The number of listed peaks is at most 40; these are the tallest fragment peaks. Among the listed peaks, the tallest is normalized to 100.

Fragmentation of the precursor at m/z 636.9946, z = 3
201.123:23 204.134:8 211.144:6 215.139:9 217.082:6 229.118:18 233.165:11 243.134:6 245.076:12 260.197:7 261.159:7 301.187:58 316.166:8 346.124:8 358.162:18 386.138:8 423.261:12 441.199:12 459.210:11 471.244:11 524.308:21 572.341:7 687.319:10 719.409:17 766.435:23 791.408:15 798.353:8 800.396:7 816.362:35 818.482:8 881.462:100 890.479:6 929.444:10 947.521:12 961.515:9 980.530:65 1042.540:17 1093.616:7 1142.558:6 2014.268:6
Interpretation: VEEITDEIVDELTYLK
Confidence in the match: 0.99
Chemical formula: C85H137N17O32
Monoisotopic mass: 1907.9616 Da
Share of listed intensity explained: 65%
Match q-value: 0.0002
Protein match: Endoplasmic reticulum vesicle protein 25 (ERV25, P54837)
Precursor neutral mass: 1907.962 Da
Residues whose order the peaks leave open: V1-E2, T5-D6, E11-L12, L15-K16
Peak labels: 201.123 is a(2), 215.139 is IT internal, 217.082 is TD internal, 229.118 is b(2), 243.134 is EI internal, 245.076 is DE internal, 260.197 is y(2), 346.124 is TDE internal, 358.162 is b(3), 423.261 is y(3), 459.210 is EITD internal, 471.244 is b(4), 524.308 is y(4), 687.319 is b(6), 766.435 is y(6), 798.353 is b(7)-H2O, 816.362 is b(7), 881.462 is y(7), 929.444 is b(8), 980.530 is y(8), 1093.616 is y(9)

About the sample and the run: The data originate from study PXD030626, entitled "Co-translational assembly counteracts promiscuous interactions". The sample was sourced from Saccharomyces cerevisiae. Experimental condition: material: affinity pull-down eluate. The enzyme used for digestion was trypsin. Which instrument? Orbitrap Fusion Lumos. Processing: isotope clusters collapsed and converted to charge 1; other peaks left as measured.